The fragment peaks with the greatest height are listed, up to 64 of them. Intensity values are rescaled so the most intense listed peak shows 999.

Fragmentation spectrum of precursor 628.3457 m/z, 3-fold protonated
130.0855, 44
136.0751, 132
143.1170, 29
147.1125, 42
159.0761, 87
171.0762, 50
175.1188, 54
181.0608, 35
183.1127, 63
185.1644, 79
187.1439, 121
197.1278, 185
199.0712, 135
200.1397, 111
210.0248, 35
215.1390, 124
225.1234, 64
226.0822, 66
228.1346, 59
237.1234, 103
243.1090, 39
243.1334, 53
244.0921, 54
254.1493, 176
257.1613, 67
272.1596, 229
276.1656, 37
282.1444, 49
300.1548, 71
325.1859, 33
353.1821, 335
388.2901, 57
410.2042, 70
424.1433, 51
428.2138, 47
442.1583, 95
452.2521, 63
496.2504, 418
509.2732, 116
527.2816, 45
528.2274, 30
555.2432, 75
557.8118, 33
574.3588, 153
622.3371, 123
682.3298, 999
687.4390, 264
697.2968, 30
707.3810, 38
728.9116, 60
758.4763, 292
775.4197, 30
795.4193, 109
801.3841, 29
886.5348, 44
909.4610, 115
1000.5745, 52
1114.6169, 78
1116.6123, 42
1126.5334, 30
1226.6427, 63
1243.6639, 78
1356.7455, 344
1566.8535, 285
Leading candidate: E[Carbamidomethyl]IQVIENNQALADKLK (toss-up, 55%) / [Carbamidomethyl]-EIQVIENNQALADKLK (long shot, 15%) / something else (long shot, 30%)
Localization is not certain.
Peak labels (best match):
130.0855, 44 [y1-NH3]
136.0751, 132 [n/a]
143.1170, 29 [n/a]
147.1125, 42 [y1]
159.0761, 87 [a1]
171.0762, 50 [n/a]
175.1188, 54 [n/a]
181.0608, 35 [n/a]
183.1127, 63 [n/a]
185.1644, 79 [n/a]
187.1439, 121 [n/a]
197.1278, 185 [n/a]
199.0712, 135 [n/a]
200.1397, 111 [n/a]
210.0248, 35 [n/a]
215.1390, 124 [n/a]
225.1234, 64 [n/a]
226.0822, 66 [n/a]
228.1346, 59 [n/a]
237.1234, 103 [n/a]
243.1090, 39 [n/a]
243.1334, 53 [n/a]
244.0921, 54 [n/a]
254.1493, 176 [n/a]
257.1613, 67 [n/a]
272.1596, 229 [a2]
276.1656, 37 [n/a]
282.1444, 49 [b2-H2O]
300.1548, 71 [b2]
325.1859, 33 [n/a]
353.1821, 335 [n/a]
388.2901, 57 [y3]
410.2042, 70 [b3-H2O]
424.1433, 51 [n/a]
428.2138, 47 [b3]
442.1583, 95 [n/a]
452.2521, 63 [n/a]
496.2504, 418 [n/a]
509.2732, 116 [b4-H2O]
527.2816, 45 [b4]
528.2274, 30 [n/a]
555.2432, 75 [n/a]
557.8118, 33 [y10^2+]
574.3588, 153 [y5]
622.3371, 123 [y11^2+]
682.3298, 999 [n/a]
687.4390, 264 [y6]
697.2968, 30 [n/a]
707.3810, 38 [n/a]
728.9116, 60 [n/a]
758.4763, 292 [y7]
775.4197, 30 [n/a]
795.4193, 109 [n/a]
801.3841, 29 [n/a]
886.5348, 44 [y8]
909.4610, 115 [n/a]
1000.5745, 52 [y9]
1114.6169, 78 [y10]
1116.6123, 42 [n/a]
1126.5334, 30 [n/a]
1226.6427, 63 [y11-NH3]
1243.6639, 78 [y11]
1356.7455, 344 [y12]
1566.8535, 285 [y14-NH3]

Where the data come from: The sample was sourced from Flavobacterium johnsoniae. Experimental condition: strain: CJ1827 (streptomycin-resistant derivative of ATCC 17061); material: cell lysate; medium: Casitone Yeast Extract (CYE); extract: anti-GFP co-immunoprecipitation after DSSO cross-linking. Digestion enzyme: trypsin. Source instrument: Q Exactive Plus. Peaks come from MaxQuant's processed lists, in which most multiply charged fragments are given as 1+.